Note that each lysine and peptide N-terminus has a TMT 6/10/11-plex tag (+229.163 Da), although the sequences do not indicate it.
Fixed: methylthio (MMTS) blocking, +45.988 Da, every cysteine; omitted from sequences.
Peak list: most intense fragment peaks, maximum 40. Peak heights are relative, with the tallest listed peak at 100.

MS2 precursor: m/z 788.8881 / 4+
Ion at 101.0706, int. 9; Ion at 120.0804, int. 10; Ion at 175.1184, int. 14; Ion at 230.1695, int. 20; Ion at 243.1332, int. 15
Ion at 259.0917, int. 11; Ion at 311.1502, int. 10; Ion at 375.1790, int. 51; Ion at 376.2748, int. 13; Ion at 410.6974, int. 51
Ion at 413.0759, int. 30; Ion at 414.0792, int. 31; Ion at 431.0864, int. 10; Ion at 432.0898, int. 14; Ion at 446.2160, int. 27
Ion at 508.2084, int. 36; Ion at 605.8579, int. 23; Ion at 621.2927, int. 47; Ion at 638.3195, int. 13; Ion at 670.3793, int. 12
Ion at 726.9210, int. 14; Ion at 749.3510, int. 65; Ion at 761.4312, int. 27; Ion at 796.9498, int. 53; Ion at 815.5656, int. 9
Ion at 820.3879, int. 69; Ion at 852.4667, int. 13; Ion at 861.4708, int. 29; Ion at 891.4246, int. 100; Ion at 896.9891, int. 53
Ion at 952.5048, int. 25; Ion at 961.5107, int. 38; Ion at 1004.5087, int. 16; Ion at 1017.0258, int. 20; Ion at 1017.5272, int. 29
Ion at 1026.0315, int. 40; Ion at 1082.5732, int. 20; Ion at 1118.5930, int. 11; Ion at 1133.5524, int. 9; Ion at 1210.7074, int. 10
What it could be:
* CELQAALEEAEAS(+79.97)LEHEEGKILR - 50%
* CEIQAALEEAEAS(+79.97)LEHEEGKILR - 50%
These differ only by I and L, which have the same mass.
Assignments, assuming the first: 175.1184 y1; 815.5656 y5; 1210.7074 y8; 605.8579 y8(2+); 670.3793 y9(2+); 726.9210 y10(2+); 508.2084 b2; 621.2927 b3; 749.3510 b4; 820.3879 b5; 891.4246 b6; 1004.5087 b7; 1133.5524 b8; 761.4312 y11-H3PO4(2+); 796.9498 y12-H3PO4(2+); 861.4708 y13-H3PO4(2+); 896.9891 y14-H3PO4(2+); 961.5107 y15-H3PO4(2+); 1026.0315 y16-H3PO4(2+); 1082.5732 y17-H3PO4(2+); 243.1332 int(EL); 259.0917 int(EE); 101.0706 immonium Q; 230.1695 cleaved tag

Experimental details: Species of origin: Mus musculus. Sample conditions: strain: C57BL/6J; material: quadriceps muscle; extract: TiO2 phosphopeptide enrichment (acetyl-lysine flow-through); sex: female; mixed groups: young, aged, aged + Corylin, pooled reference. Digestion was done with trypsin. MS used: Orbitrap Fusion Lumos.